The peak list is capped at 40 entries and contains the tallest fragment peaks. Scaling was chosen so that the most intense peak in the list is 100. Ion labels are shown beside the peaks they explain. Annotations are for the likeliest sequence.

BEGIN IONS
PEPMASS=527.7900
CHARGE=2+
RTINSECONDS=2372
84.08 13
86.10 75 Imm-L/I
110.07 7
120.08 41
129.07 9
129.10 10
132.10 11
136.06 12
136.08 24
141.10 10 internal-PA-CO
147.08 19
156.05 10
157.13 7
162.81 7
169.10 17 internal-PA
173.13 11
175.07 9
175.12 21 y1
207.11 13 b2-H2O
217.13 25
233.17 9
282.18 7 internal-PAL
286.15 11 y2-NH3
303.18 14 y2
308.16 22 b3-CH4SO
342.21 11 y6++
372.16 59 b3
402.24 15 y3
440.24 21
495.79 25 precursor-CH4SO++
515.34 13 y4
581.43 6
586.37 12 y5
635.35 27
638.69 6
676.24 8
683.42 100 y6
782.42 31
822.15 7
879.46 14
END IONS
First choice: (-17.03)-QLM(+15.99)PALVQR, probability 99%
PTMs: cyclisation to pyroglutamate on the N-terminus and oxidation on M3
Chemical formula: C46H79N13O13S
Calculated mass: 1053.5641 Da
Mass error: +1.3 ppm
Intensity explained: 55%
Source protein: Mitochondrial import inner membrane translocase subunit Tim10 B (TIMM10B, Q9Y5J6)
Organism: Homo sapiens
Observed mass: 1053.565 Da

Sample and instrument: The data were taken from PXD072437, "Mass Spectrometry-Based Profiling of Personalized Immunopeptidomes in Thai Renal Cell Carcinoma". Organism(s): Homo sapiens. Recorded for this sample: material: kidney tumour tissue; clinical group: renal cell carcinoma; extract: HLA class I immunopeptides (W6/32 immunoprecipitation); fraction: 5. Proteolytic digestion was not part of the sample preparation. Acquisition was done on Q Exactive HF.